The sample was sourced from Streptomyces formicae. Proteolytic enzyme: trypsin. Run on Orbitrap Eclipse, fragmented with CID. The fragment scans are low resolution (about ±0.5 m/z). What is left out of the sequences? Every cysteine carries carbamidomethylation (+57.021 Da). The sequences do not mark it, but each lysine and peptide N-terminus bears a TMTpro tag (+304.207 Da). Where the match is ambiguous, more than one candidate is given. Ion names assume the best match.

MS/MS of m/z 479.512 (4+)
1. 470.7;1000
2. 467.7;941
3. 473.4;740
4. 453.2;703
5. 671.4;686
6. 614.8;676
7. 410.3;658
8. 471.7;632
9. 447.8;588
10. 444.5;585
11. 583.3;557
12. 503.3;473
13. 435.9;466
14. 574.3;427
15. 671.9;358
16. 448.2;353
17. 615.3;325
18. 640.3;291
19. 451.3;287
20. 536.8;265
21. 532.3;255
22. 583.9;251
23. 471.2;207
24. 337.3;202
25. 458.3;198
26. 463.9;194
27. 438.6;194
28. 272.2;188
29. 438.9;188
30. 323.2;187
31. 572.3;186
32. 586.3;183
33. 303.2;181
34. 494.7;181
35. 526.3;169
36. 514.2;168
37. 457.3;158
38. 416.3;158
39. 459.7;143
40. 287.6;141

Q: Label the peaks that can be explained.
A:
ion	m/z
y2+	303.2
y3+	416.3
b9+++	448.2
y4+	503.3
b6++	536.8
y5+	574.3
b7++	586.3
b8++	614.8
b9++	671.4

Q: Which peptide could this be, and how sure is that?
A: HRDCAQVGIASIQR
Estimated confidence: high, 99%

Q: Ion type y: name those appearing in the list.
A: y2, y3, y4 and y5.